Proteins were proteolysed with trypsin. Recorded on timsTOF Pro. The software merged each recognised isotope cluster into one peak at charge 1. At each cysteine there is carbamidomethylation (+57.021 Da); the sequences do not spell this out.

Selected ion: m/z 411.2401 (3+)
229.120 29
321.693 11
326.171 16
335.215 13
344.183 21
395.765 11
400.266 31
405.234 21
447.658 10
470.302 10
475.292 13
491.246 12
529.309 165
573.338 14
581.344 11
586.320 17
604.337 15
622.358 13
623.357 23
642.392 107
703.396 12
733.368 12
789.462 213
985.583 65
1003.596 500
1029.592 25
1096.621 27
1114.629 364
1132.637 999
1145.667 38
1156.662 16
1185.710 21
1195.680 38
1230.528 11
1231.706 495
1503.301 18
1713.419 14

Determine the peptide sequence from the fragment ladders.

Precursor m/z 411.2401 at 3+ works out to 1230.698 Da neutral mass.

y series read C-terminus first; origin at water plus a proton (19.018):
y 400.266: +381.248 = a gap, left open
y 529.309: +129.043 = E
y 642.392: +113.083 = L/I
y 789.462: +147.070 = F
y 1003.596: +214.134 = a gap that could be L/I + T
y 1132.637: +129.041 = E
MH+ - last y ion: 99.07 = V

b-ion series, N-terminus onward, starting at 1.007 (a proton):
b2 229.120: +228.113 = a gap that could be D + L/I, or E + V, or M + P
b 703.396: +474.276 = a gap, left open

These singly charged ions give only part of the sequence: VE{214.134}FLE{381.248}. Read L as L or I.

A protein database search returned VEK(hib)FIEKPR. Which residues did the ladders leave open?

Gap 214.134 -> K(hib) (214.132)
Gap 381.248 -> KPR (381.249)
The peptide's calculated mass is 1230.697 Da.

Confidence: highly likely
Fragment assignments:
| m/z | ion |
|---|---|
| 229.12 | b2 |
| 326.17 | internal EK(hib)-H2O |
| 344.18 | internal EK(hib) |
| 400.27 | y3 |
| 405.23 | parent-H2O 3+ |
| 475.29 | internal K(hib)FI |
| 491.25 | internal EK(hib)F |
| 529.31 | y4 |
| 604.34 | internal EK(hib)FI |
| 642.39 | y5 |
| 703.40 | b5 |
| 789.46 | y6 |
| 985.58 | y7-H2O |
| 1003.60 | y7 |
| 1114.63 | y8-H2O |
| 1132.64 | y8 |
| 1231.71 | parent |